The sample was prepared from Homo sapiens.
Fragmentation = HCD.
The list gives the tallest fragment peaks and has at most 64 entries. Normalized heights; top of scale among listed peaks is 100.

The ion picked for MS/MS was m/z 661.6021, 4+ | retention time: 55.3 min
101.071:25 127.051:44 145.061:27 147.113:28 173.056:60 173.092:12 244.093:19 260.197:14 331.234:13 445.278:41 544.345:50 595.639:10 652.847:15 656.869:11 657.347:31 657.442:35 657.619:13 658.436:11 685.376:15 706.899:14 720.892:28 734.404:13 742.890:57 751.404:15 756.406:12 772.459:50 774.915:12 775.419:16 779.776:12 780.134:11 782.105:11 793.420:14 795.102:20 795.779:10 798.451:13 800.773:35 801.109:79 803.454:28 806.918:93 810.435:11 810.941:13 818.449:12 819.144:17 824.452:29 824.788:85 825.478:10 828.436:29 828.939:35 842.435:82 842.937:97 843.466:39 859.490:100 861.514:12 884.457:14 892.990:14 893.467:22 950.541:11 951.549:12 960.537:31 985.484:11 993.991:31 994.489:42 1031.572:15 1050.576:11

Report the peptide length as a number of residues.
Number of residues: 25.

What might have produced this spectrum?
GDAGEM[+15.9949]VRQARILAQATSDLVNAIK (99%)

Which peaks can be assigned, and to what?
101.07 is imm Q | 145.06 is a2+ | 147.11 is y1+ | 173.06 is b2+ | 173.09 is int. AT | 244.09 is b3+ | 260.20 is y2+ | 331.23 is y3+ | 445.28 is y4+ | 544.35 is y5+ | 595.64 is b17+++ | 657.35 is p-NH3++++ | 742.89 is b14++ | 772.46 is y7+ | 800.77 is y22+++ | 801.11 is y22+++ isotope | 806.92 is b15++ | 824.45 is y23+++ | 842.44 is b16++ | 842.94 is b16++ isotope | 859.49 is y8+ | 960.54 is y9+ | 985.48 is b19-NH3++ | 993.99 is b19++ | 994.49 is b19++ isotope | 1031.57 is y10+

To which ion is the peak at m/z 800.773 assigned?
What appears at m/z 800.773 is y22+++, namely the last 22 residues (GEMVRQARILAQATSDLVNAIK), charge 3+.

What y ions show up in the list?
y1, y2, y3, y4, y5, y7, y8, y9, y10, y22 and y23.